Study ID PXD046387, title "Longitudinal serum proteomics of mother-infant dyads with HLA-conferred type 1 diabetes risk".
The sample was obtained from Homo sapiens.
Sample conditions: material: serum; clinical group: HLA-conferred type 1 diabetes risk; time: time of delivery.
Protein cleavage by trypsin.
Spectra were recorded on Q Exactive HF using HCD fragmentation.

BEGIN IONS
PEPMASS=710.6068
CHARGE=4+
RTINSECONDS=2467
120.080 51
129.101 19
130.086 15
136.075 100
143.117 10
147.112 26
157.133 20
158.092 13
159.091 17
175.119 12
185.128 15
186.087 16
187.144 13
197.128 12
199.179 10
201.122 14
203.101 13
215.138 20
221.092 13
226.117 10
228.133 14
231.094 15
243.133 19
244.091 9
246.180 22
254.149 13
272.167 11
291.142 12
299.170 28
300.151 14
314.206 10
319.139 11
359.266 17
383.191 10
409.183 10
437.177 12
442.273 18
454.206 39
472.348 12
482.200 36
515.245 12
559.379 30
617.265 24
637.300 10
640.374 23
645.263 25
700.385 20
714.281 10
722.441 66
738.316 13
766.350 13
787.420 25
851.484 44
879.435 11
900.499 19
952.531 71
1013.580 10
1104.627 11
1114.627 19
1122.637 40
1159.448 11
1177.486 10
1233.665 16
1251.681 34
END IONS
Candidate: YGGGFYSTQDTINAIEGLTEYSLLVK - very strong
Elemental formula: C129H195N29O43
Monoisotopic mass: 2838.3964 Da
Precursor mass error: +0.6 ppm
Bonds covered: 14 of 25
Measured neutral mass: 2838.398 Da
Residues the ladder does not order: Y1-G2, G3-F5, S7-T11, I12-I15, G17-L18
Fragment assignments: imm Y (136.075), y8 (952.531), y6 (722.441), imm F (120.080), y7 (851.484), y10 (1122.637), a5 (454.206), b5 (482.200), y11 (1251.681), y5 (559.379), internal INA (299.170), y1 (147.112), b6 (645.263), a6 (617.265), y2 (246.180), internal AI-CO (157.133), internal TI (215.138), internal IE (243.133), y1-H2O (129.101), y3 (359.266), internal NA (186.087), y11-H2O (1233.665), internal AI (185.128), internal TE (231.094), y1-NH3 (130.086), internal IN (228.133), internal SL (201.122), internal IEG (300.151), internal NA-CO (158.092), b2 (221.092), internal TI-CO (187.144), internal TE-CO (203.101), internal TI-H2O (197.128), y4 (472.348), internal GGGF (319.139), y10-H2O (1104.627), b7-H2O (714.281), b11 (1177.486), internal SLL (314.206), internal QD (244.091)